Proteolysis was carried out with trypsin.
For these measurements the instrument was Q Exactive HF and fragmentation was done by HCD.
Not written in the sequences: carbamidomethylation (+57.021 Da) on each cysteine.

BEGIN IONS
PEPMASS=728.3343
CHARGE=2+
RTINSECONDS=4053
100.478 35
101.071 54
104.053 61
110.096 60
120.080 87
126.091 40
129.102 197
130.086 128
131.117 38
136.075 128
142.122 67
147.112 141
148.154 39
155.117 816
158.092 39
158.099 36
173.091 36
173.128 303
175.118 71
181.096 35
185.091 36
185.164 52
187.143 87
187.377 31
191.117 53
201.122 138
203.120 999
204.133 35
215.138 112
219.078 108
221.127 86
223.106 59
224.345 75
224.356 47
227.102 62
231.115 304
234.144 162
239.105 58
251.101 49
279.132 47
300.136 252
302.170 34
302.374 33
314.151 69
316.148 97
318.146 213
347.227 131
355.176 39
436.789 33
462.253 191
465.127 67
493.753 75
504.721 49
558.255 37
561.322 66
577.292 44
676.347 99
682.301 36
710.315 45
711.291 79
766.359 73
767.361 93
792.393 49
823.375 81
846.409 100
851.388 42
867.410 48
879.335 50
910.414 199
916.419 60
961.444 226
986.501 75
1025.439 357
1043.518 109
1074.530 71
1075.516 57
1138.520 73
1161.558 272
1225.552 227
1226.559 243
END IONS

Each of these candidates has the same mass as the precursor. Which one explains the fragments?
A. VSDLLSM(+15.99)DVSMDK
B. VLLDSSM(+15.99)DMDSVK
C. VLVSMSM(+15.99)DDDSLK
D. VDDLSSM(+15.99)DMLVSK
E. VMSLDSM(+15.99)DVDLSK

E, peptide VMSLDSM(+15.99)DVDLSK. Count of matched b and y ions: 1 for A, 1 for B, 4 for C, 3 for D and 13 for E.

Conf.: fairly high
Peaks accounted for: 104.05 [imm. M]; 129.10 [y1-H2O]; 130.09 [y1-NH3]; 147.11 [y1]; 173.13 [internal SL-CO]; 201.12 [internal SL]; 203.12 [a2]; 219.08 [internal MS]; 231.12 [b2]; 234.14 [y2]; 300.14 [b3-H2O]; 316.15 [internal SLD]; 318.15 [b3]; 347.23 [y3]; 462.25 [y4]; 465.13 [internal DSM(+15.99)D]; 561.32 [y5]; 676.35 [y6]; 823.38 [y7]; 910.41 [y8]; 961.44 [y9-CH4SO]; 1025.44 [y9]; 1074.53 [y10-CH4SO]; 1138.52 [y10]; 1161.56 [y11-CH4SO]; 1225.55 [y11]; 1226.56 [y11 isotope]